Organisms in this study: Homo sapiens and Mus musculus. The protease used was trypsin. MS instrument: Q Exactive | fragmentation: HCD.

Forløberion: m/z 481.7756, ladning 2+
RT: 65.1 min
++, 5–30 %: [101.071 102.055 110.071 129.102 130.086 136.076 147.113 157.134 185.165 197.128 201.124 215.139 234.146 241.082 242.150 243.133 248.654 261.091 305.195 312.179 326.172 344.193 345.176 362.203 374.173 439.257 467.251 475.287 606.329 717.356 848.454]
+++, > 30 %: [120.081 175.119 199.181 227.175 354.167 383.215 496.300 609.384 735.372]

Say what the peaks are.
175.119 -> y1 +R; 312.179 -> y2 +H; 383.215 -> y3 +A; 496.300 -> y4 +L; 248.654 -> y4^2; 609.384 -> y5 +L; 305.195 -> y5^2; 241.082 -> b2 +[Gln->pyro-Glu]-QE; 354.167 -> b3 +I; 467.251 -> b4 +L; 326.172 -> a3; 439.257 -> a4; 199.181 -> IL-CO internal; 215.139 -> EI-CO internal; 227.175 -> IL internal; 243.133 -> EI internal; 101.071 -> imm. Q; 102.055 -> imm. E; 110.071 -> imm. H

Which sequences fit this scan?
[Gln->pyro-Glu]-QEILLAHR (prob. 95%)

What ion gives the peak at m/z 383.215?
m/z 383.215 is labelled y3, which refers to the last 3 residues (AHR), charge 1+.